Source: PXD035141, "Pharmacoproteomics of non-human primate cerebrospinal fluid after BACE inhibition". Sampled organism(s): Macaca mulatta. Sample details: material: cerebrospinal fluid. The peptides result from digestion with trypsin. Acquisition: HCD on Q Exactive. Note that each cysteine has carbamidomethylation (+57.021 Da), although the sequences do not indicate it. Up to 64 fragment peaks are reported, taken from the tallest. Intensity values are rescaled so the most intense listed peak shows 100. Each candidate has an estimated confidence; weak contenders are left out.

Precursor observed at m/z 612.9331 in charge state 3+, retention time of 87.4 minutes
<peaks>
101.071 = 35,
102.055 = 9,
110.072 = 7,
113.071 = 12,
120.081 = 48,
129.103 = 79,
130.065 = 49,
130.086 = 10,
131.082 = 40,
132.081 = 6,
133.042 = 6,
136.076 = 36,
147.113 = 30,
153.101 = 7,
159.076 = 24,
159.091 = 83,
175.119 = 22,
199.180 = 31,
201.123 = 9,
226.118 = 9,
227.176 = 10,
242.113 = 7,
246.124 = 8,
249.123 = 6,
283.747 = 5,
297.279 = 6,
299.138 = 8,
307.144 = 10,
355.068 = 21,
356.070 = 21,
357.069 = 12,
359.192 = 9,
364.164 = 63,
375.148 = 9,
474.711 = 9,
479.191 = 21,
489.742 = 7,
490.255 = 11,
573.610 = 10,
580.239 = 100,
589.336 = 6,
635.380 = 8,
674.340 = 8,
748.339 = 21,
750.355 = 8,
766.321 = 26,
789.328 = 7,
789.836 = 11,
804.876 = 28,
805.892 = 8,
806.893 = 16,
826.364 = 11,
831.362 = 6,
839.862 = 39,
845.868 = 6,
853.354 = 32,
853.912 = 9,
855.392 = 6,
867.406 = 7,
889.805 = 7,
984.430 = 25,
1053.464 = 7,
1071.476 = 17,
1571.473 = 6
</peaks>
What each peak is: y1 +K = 147.11 | y2 +C = 307.14 | y3 +G = 364.16 | y4 +D = 479.19 | y5 +T = 580.24 | y6 +W = 766.32 | y7 +S = 853.35 | y13(2+) = 839.86 | b2 +GT = 159.08 | b7 = 855.39 | b9 +ES = 1071.48 | y1-H2O = 129.10 | y1-NH3 = 130.09 | y6-NH3(2+) = 375.15 | b3-H2O = 242.11 | b9-H2O = 1053.46 | a2 = 131.08 | imm. E = 102.06 | imm. F = 120.08 | imm. C(cam) = 133.04 | imm. Y = 136.08 | imm. W = 159.09
Possible sequences: {"GTTYREFESWTDGCK": "almost certain"}
Modified residues: only the fixed ones | Formula: C79H113N21O28S | Matched intensity: 57% | Backbone bonds with an ion: 9 of 14 | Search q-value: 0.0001 | Protein: Protein kinase C-binding protein NELL2 (NELL2, F7GWK3) | Taxon: Macaca mulatta | Precursor neutral mass: 1835.777 Da